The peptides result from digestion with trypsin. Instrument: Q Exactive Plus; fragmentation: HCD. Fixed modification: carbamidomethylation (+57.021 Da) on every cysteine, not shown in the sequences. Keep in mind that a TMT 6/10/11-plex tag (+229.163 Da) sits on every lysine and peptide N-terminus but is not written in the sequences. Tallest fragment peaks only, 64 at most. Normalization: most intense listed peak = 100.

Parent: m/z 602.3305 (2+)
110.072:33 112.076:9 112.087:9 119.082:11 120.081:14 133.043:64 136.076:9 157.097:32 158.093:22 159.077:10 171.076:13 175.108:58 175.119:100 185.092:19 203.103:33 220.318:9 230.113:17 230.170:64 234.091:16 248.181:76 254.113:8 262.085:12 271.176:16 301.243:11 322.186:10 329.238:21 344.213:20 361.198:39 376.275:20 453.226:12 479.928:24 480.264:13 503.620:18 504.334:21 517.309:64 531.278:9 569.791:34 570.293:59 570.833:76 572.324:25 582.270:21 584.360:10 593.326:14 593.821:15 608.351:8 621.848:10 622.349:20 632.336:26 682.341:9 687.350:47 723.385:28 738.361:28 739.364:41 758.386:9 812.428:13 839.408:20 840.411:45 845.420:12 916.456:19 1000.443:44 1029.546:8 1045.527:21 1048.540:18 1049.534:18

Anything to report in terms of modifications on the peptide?
Negative.

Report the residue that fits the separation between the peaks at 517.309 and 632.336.
A difference of 115.027 is observed; it matches aspartate (D), residue mass 115.027.

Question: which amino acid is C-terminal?
The residue is arginine (R).

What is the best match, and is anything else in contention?
NLDDASALR (0.99)

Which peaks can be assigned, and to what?
immonium R-NH3 112.09 | y1-NH3 158.09 | y1 175.12 | int(ASA) 230.11 | tag ion 230.17 | y2-NH3 271.18 | b1 344.21 | y5 517.31 | b3 572.32 | precursor-H2O²⁺ 593.33 | precursor-NH3²⁺ 593.82 | y6 632.34 | b4 687.35 | b5 758.39 | b6 845.42 | b7 916.46 | b8 1029.55

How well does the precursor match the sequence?
The theoretical value, m/z 602.3302, yields a relative error of +0.5 ppm.

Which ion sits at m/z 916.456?
The peak at m/z 916.456 is the ion b7, which here means the first 7 residues (NLDDASA), charge 1+.